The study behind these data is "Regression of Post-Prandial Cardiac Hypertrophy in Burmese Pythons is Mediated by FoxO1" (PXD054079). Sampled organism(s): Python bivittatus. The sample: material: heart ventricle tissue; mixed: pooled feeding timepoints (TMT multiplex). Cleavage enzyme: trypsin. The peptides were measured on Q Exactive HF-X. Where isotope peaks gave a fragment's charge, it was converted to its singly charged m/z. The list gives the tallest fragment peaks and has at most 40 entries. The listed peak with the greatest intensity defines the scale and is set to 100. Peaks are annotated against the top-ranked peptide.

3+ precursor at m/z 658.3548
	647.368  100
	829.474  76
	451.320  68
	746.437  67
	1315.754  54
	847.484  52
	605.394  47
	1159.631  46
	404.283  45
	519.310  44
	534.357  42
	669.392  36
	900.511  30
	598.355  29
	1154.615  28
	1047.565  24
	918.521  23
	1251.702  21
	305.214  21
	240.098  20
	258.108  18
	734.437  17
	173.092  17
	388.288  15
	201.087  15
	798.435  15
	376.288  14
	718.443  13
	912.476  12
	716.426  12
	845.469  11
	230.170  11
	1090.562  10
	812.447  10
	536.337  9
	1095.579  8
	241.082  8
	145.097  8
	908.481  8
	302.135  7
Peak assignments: {"145.097": "int(TA-CO)", "173.092": "int(TA)", "201.087": "int(AE)", "240.098": "int(EQ-H2O)", "258.108": "int(EQ)", "302.135": "int(TAE)", "305.214": "intact tag", "376.288": "a1", "404.283": "b1", "451.320": "y1", "519.310": "b2", "534.357": "y2-CH4SO", "598.355": "y2", "605.394": "y3-CH4SO", "647.368": "b3", "669.392": "y3", "718.443": "a4", "734.437": "y4-CH4SO", "746.437": "b4", "798.435": "y4", "829.474": "b5-H2O", "847.484": "b5", "900.511": "b6-H2O", "908.481": "y5-H2O", "918.521": "b6", "1047.565": "b7"}
Candidate: (+304.21)-VDQVTAEQEAM(+15.99)K(+304.21)
Est. probability: 0.99
Mods: a TMTpro tag on the N-terminus, oxidation on M11 and a TMTpro tag on K12; Chemical formula: C71[13C]14H143N17[15N]4O29S; Calculated mass: 1972.0432 Da; Mass error: -0.3 ppm; Backbone bonds with an ion: 11 of 11; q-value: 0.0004